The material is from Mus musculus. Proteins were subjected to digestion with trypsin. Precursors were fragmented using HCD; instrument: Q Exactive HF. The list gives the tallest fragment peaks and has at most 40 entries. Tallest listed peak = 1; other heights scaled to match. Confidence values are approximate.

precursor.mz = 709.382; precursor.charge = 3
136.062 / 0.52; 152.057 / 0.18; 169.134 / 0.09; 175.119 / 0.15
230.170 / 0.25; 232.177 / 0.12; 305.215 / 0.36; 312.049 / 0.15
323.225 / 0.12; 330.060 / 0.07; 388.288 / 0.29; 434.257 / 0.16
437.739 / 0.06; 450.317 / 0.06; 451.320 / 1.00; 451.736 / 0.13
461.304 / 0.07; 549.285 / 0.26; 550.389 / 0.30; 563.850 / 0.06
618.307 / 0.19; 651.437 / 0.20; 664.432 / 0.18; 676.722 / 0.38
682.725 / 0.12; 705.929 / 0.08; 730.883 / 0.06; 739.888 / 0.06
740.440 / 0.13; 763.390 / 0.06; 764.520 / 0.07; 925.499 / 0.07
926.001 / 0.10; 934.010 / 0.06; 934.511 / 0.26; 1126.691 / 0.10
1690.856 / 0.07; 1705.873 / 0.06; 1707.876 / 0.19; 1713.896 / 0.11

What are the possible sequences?
[+304.2071]-EDS[+79.9663]QRPGAHLTVK[+304.2071]
Certainty: confident, 99%
Also possible: none close

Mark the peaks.
- y1, 451.320
- y2, 550.389
- y3, 651.437
- y4, 764.520
- y8, 1126.691
- y8(2+), 563.850
- y10(2+), 705.929
- b1, 434.257
- b2, 549.285
- y11-H3PO4(2+), 740.440
- b3-H3PO4, 618.307
- b5-H3PO4(2+), 451.736
- b11-H3PO4(2+), 739.888
- prec-H3PO4(3+), 676.722
- intact tag, 305.215